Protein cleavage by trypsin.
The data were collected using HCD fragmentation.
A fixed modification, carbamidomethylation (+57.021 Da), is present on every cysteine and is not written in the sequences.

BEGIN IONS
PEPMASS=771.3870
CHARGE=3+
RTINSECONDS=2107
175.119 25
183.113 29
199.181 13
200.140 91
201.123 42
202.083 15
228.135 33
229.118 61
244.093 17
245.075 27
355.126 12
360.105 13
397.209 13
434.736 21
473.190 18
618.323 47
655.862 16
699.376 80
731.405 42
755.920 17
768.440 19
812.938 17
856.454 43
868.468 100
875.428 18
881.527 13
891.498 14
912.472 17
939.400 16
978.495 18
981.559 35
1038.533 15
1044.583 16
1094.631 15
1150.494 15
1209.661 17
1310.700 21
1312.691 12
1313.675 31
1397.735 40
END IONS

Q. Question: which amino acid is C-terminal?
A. Arginine, i.e. R.

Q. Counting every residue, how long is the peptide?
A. Peptide length = 20 residues.

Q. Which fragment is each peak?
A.
y1 +R 175.119
y5 618.323
y6 +L 731.405
y7 +H 868.468
y7^2 434.736
y8 +I 981.559
y9 +I 1094.631
y10 +D 1209.661
y11 +T 1310.700
y11^2 655.862
y12 +S 1397.735
y12^2 699.376
y13^2 +I 755.920
y14^2 +N 812.938
y15^2 +S 856.454
b2 +LD 229.118
b4 +ED 473.190
a2 201.123
NI-28 internal 200.140
SN internal 202.083
NI internal 228.135
DQ internal 244.093
DE internal 245.075
DED internal 360.105

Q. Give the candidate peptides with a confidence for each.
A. LDEDQSNISTDIIHLSEQVR
Posterior probability: 99%

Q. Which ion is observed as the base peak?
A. m/z 868.468 is labelled y7, which refers to the last 7 residues (HLSEQVR), charge 1+.

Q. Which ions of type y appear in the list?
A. y1, y5, y6, y7, y8, y9, y10, y11, y12, y13, y14 and y15.

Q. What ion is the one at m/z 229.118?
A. Identity of m/z 229.118: b2 - the first 2 residues (LD), charge 1+.

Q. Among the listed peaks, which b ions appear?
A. b2 and b4.